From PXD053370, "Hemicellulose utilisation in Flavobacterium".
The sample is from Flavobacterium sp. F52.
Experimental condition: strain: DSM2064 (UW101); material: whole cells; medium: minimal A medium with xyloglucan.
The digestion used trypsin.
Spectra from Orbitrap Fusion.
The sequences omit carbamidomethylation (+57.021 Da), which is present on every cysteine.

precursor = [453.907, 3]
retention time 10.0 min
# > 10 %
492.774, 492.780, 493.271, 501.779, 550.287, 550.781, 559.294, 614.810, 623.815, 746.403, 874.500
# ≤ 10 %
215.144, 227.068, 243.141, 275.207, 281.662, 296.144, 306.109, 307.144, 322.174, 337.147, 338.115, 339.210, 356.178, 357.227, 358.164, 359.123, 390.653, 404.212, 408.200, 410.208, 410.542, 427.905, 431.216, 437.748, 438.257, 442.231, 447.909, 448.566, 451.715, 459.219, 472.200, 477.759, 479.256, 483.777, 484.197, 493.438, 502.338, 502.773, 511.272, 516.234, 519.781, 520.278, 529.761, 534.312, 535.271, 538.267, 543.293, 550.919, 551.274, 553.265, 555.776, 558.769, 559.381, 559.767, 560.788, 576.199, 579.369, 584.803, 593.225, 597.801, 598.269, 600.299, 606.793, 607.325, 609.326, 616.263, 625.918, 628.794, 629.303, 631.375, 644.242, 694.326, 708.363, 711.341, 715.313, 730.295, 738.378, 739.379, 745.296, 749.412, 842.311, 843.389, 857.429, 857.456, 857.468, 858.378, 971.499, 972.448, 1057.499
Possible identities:
1) LEDQKDENIKK (confidence 99%)
PTMs: none; Elemental formula: C57H98N16O22; Theoretical neutral mass: 1358.7042 Da; Bond coverage: 8 of 10; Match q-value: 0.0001; Precursor neutral mass: 1358.699 Da
Fragment assignments: 623.815 -> y_10 2+ | 559.294 -> y_9 2+ | 614.810 -> y_10-H2O 2+ | 493.271 -> y_8-NH3 2+ | 746.403 -> y_6 | 550.287 -> y_9-H2O 2+ | 501.779 -> y_8 2+ | 492.780 -> y_8-H2O 2+ | 874.500 -> y_7 | 550.781 -> y_9-NH3 2+ | 631.375 -> y_5 | 502.338 -> y_4 | 358.164 -> b_3 | 275.207 -> y_2 | 437.748 -> y_7 2+ | 447.909 -> p-H2O 3+ | 857.468 -> y_7-NH3 | 711.341 -> b_6-H2O | 472.200 -> int. DENI | 858.378 -> b_7